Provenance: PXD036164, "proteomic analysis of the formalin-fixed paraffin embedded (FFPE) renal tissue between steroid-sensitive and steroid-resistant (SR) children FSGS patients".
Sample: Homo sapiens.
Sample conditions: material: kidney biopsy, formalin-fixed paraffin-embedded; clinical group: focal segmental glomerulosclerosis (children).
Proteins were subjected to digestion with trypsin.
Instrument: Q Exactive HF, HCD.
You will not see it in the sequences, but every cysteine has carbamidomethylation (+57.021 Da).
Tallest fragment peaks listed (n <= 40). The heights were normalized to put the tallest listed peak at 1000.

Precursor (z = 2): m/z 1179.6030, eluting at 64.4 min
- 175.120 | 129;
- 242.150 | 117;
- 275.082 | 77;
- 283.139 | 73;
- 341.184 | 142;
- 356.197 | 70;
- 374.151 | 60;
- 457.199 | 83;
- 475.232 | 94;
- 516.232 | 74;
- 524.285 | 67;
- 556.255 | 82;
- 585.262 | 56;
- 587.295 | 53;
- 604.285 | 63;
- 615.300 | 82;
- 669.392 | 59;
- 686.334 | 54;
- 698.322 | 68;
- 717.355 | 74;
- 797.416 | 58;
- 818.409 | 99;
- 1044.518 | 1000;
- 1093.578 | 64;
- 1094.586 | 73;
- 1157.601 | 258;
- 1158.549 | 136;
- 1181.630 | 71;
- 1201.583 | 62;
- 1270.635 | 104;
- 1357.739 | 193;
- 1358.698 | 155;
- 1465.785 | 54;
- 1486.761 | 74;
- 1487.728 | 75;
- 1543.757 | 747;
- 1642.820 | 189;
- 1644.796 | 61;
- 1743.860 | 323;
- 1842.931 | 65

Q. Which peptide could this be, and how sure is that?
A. {"LQNCVTVGESLLPETLENWR": "99%"}

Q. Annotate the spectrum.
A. y1 (175.12); b2 (242.15); int(NC) (275.08); b3 (356.20); int(NCV) (374.15); b4 (516.23); a5 (587.30); y4 (604.29); b5 (615.30); b6-H2O (698.32); y5 (717.36); y6 (818.41); y8 (1044.52); y9 (1157.60); b11 (1201.58); y12 (1486.76); y13 (1543.76); y14 (1642.82); y15 (1743.86); y16 (1842.93)